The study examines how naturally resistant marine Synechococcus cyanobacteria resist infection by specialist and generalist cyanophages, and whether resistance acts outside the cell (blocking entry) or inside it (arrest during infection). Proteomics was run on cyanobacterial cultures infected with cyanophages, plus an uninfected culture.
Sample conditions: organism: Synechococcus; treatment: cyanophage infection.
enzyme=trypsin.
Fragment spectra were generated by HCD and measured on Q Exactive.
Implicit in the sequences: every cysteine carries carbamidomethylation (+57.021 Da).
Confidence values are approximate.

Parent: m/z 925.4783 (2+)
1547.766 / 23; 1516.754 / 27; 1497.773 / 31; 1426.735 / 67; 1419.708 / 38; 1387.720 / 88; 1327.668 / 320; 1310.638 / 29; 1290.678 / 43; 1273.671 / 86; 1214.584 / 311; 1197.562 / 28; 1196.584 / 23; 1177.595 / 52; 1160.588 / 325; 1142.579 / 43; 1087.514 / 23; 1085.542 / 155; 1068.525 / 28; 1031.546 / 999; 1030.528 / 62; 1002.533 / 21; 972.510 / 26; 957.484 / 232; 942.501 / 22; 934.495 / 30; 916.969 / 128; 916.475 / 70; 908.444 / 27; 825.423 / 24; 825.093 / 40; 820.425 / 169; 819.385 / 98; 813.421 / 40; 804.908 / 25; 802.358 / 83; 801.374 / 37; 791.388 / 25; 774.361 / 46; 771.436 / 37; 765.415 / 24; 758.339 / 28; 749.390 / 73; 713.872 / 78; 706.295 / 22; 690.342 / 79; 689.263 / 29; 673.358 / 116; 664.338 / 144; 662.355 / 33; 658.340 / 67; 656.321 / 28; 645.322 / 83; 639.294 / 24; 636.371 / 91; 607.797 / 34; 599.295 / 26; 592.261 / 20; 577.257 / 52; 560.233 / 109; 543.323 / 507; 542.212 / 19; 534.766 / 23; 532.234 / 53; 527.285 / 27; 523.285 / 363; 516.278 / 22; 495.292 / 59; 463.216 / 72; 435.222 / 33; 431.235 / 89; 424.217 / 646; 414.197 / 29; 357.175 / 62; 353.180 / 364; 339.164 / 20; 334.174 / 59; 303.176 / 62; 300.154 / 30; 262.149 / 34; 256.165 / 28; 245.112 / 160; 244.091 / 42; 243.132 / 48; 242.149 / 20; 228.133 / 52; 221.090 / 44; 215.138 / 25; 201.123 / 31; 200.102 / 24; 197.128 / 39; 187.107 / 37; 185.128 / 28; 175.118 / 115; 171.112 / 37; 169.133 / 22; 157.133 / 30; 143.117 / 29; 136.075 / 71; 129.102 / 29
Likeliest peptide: (-17.03)-QLQAVIEQHFLEQGAR
Estimated probability: 99%
Elemental formula: C82H128N24O25 | Measured neutral mass: 1848.942 Da | Order not fixed by the main ion series: Q1-L2, G14-A15
Annotation: 143.117 is AV-28 internal; 171.112 is AV internal; 175.118 is y1; 197.128 is a2; 200.102 is QA internal; 215.138 is IE-28 internal; 242.149 is LQ internal; 243.132 is IE internal; 303.176 is y3; 353.180 is b3; 424.217 is b4; 431.235 is y4; 495.292 is a5; 523.285 is b5; 534.766 is y9-17^2+; 607.797 is y10^2+; 636.371 is b6; 664.338 is y11^2+; 673.358 is y6; 713.872 is y12^2+; 749.390 is y13^2+; 765.415 is b7; 804.908 is y14-17^2+; 813.421 is y14^2+; 820.425 is y7; 916.475 is prec-18^2+; 916.969 is prec-17^2+; 957.484 is y8; 1002.533 is a9; 1030.528 is b9; 1068.525 is y9-17; 1085.542 is y9; 1177.595 is b10; 1196.584 is y10-18; 1197.562 is y10-17; 1214.584 is y10; 1290.678 is b11; 1310.638 is y11-17; 1327.668 is y11; 1419.708 is b12; 1426.735 is y12; 1497.773 is y13; 1547.766 is b13